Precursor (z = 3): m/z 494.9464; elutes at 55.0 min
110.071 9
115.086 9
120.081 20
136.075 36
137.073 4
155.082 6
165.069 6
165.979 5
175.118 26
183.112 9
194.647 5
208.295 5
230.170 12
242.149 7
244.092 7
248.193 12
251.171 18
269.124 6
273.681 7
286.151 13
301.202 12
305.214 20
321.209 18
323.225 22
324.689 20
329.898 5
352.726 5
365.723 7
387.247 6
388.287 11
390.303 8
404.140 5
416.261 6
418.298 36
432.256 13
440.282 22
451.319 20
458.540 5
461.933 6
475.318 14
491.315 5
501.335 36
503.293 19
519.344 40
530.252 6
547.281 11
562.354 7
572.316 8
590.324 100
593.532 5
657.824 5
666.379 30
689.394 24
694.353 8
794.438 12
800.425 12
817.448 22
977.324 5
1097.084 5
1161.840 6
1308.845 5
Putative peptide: (tmtpro)-LTM(ox)QVSSLQR
Certainty: firm
Precursor mass error: -1.5 ppm; Intensity explained: 49%; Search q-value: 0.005; Neutral mass: 1481.817 Da
Annotated peaks:
175.118,y1
242.149,int LQ
286.151,y2-NH3
305.214,cleaved tag
390.303,a1
416.261,y3
418.298,b1
501.335,b2-H2O
503.293,y4
519.344,b2
572.316,y5-H2O
590.324,y5
666.379,b3
689.394,y6
794.438,b4
800.425,y7-NH3
817.448,y7

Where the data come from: The analysed material came from Homo sapiens. Enzymatic digestion was performed using trypsin. The instrument in this experiment was Orbitrap Exploris 480; ions were fragmented by HCD.